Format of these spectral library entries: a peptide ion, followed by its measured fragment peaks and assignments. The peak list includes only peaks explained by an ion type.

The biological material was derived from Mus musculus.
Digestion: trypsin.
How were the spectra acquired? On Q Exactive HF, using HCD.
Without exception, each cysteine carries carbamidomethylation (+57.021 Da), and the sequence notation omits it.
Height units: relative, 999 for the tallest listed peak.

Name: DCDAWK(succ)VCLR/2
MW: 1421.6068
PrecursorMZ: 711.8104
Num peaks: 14
133.043 200 Imm-C(cam)
159.091 652 Imm-W
175.119 676 y1+
248.069 202 a2+
276.064 681 b2+
288.202 227 y2+
391.090 931 b3+
448.232 815 y3+
462.129 353 b4+
547.301 999 y4+
775.413 881 y5+
961.492 627 y6+
1032.534 334 y7+
1147.549 394 y8+
Est. probability: 99%

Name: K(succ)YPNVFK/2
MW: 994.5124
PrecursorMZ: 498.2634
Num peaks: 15
120.081 331 Imm-F
129.102 587 y1-H2O+
130.087 448 y1-NH3+
136.076 200 Imm-Y
147.113 580 y1+
201.123 224 a1+
276.170 51 y2-H2O+
294.180 201 y2+
311.171 428 internal PNV
364.186 999 a2+
392.182 109 b2+
393.248 118 y3+
458.239 93 internal PNVF
507.288 59 y4+
604.346 592 y5+
Est. probability: 99%

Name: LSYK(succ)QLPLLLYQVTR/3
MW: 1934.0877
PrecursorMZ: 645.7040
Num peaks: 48
101.072 98 Imm-Q
136.076 595 Imm-Y
158.093 42 y1-NH3+
173.129 36 a2+
175.120 260 y1+
183.114 42 b2-H2O+
183.149 401 internal LP-CO
199.181 145 internal LL-CO
201.124 125 b2+
211.145 275 internal LP
227.176 87 internal LL
259.140 101 y2-NH3+
276.167 154 y2+
292.130 197 internal YQ
324.231 149 internal LPL
333.683 39 y5++
357.179 141 internal K(succ)Q
358.212 36 y3-NH3+
360.685 46 b5++
375.235 287 y3+
381.214 57 y6-H2O++
391.196 39 internal YQV
392.183 85 internal YK(succ)
405.214 58 internal LYQ
461.203 73 internal SYK(succ)-H2O
465.751 40 b7++
470.265 55 internal K(succ)QL
479.214 87 internal SYK(succ)
485.281 53 y4-H2O+
486.271 87 y4-NH3+
503.294 455 y4+
520.239 72 internal YK(succ)Q
574.289 41 b4-H2O+
592.294 115 b4+
607.276 42 internal SYK(succ)Q
649.329 36 y5-NH3+
666.359 999 y5+
702.349 114 b5-H2O+
703.338 49 b5-NH3+
720.358 255 b5+
779.444 699 y6+
815.425 77 b6-H2O+
833.441 270 b6+
892.526 411 y7+
930.491 43 b7+
1005.603 96 y8+
1043.573 94 b8+
1102.661 196 y9+
Est. probability: 99%

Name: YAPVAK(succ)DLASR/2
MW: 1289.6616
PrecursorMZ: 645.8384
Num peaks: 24
136.076 749 Imm-Y
141.102 41 internal AP-CO
158.092 54 y1-NH3+
169.098 51 internal AP
169.133 999 internal PV-CO
175.119 284 y1+
197.128 479 internal PV
207.113 580 a2+
235.107 191 b2+
262.151 81 y2+
268.165 185 internal APV
300.155 69 internal AK(succ)
332.160 44 b3+
333.189 118 y3+
430.727 35 y7++
446.272 220 y4+
496.276 50 internal PVAK(succ)
528.787 573 y9++
561.299 274 y5+
611.306 60 internal PVAK(succ)D
789.408 163 y6+
860.447 698 y7+
959.514 203 y8+
1056.565 290 y9+
Est. probability: 99%